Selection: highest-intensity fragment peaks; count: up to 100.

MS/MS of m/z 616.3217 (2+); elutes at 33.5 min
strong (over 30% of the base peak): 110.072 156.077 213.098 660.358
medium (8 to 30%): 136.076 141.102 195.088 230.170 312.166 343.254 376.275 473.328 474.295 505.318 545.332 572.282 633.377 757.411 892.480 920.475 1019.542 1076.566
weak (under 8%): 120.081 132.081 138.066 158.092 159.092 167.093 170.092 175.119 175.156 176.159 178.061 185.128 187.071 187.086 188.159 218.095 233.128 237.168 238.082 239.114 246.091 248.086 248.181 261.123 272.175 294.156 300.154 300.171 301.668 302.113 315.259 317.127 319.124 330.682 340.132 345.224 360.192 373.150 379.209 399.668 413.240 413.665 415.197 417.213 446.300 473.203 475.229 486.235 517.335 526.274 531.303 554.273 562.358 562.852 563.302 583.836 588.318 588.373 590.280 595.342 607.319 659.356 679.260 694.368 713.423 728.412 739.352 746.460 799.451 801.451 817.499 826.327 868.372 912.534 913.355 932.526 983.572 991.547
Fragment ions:
156.077,y1+
213.098,y2+
312.166,y3+
475.229,y4+
572.282,y5+
343.254,b1+
474.295,b2+
545.332,b3+
660.358,b4+
757.411,b5+
920.475,b6+
1019.542,b7+
1076.566,b8+
138.066,y1-H2O+
195.088,y2-H2O+
294.156,y3-H2O+
315.259,a1+
446.300,a2+
517.335,a3+
892.480,a6+
991.547,a7+
607.319,p-H2O++
187.071,int. AD
233.128,int. PY-CO
261.123,int. PY
360.192,int. PYV
417.213,int. PYVG
110.072,imm. H
136.076,imm. Y
230.170,whole tag
Peptide call: [+229.1629]-LMADPYVGH
Confidence: firm
Molecular formula: C53[13C]4H87N12[15N]O15S; Calculated monoisotopic mass: 1230.6270 Da; Protein's organism: Oceanidesulfovibrio marinus; Neutral mass: 1230.629 Da; Peptide ends: one end was not made by the enzyme

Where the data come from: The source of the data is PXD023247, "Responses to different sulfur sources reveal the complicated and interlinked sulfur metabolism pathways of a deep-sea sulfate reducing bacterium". Origin (species): Oceanidesulfovibrio marinus. The proteins were cleaved with trypsin. Spectra from Q Exactive Plus, fragmentation method HCD.